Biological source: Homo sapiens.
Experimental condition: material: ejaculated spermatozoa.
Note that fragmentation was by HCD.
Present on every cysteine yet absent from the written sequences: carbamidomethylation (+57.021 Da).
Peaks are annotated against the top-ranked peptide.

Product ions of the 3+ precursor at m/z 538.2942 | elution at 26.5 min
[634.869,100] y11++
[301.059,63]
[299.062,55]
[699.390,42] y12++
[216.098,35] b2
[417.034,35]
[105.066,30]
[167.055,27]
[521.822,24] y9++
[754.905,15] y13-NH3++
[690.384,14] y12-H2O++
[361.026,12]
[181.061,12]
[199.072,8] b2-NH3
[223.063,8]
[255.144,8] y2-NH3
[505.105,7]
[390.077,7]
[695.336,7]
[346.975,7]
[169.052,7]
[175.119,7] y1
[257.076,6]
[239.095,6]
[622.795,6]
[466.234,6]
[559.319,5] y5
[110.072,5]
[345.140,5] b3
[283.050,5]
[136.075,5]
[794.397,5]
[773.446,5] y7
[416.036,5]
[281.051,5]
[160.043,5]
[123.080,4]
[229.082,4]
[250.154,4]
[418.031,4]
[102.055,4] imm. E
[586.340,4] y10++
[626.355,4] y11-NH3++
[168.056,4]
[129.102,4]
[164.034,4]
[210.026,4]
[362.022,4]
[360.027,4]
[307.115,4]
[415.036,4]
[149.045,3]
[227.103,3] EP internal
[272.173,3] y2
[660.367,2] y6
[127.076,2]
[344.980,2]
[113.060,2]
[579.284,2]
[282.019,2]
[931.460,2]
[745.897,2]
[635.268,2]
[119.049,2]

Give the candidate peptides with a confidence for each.
SQEPEIRLTSSLPR (confidence 0.99)

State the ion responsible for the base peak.
Ion y11++ is the peak at m/z 634.869: the last 11 residues (PEIRLTSSLPR), charge 2+.

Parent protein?
Protein MENT (MENT, Q9BUN1), residues 143 to 156.

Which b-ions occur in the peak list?
b2 and b3.